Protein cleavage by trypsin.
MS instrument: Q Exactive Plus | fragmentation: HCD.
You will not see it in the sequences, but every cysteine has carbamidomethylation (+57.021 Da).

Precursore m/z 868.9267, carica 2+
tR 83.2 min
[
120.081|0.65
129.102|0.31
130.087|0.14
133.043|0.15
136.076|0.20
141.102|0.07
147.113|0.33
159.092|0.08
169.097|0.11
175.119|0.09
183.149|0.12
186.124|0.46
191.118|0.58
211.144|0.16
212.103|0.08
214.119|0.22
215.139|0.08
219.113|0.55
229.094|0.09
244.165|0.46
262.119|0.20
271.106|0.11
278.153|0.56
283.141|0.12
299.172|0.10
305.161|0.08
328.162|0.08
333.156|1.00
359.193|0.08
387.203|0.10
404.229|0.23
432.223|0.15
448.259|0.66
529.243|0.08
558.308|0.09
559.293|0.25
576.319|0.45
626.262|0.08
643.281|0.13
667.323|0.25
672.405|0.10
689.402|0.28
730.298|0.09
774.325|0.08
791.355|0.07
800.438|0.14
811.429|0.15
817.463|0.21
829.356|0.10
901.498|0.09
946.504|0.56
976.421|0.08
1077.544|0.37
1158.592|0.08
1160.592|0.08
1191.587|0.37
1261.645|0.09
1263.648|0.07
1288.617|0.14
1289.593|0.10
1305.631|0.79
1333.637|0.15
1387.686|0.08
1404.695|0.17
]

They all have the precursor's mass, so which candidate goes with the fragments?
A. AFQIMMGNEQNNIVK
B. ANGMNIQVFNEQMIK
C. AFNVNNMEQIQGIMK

AFNVNNMEQIQGIMK, listed as C.

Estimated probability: 0.99
Fragment matches: [(333.16, "b3"), (1305.63, "y11"), (448.26, "y4"), (120.08, "immonium F"), (191.12, "a2"), (278.15, "y2"), (946.50, "y8"), (219.11, "b2"), (186.12, "internal-NV-CO"), (576.32, "y5"), (1077.54, "y9"), (1191.59, "y10"), (147.11, "y1"), (129.10, "y1-H2O"), (689.40, "y6"), (559.29, "y5-NH3"), (404.23, "a4"), (214.12, "internal-NV"), (817.46, "y7"), (262.12, "internal-FN"), (1404.70, "y12"), (432.22, "b4"), (130.09, "y1-NH3"), (800.44, "y7-NH3"), (643.28, "b6-NH3"), (1289.59, "b11"), (299.17, "internal-IQG"), (229.09, "internal-NN"), (328.16, "internal-NVN"), (774.33, "b7-NH3"), (305.16, "a3"), (529.24, "b5-NH3"), (791.36, "b7")]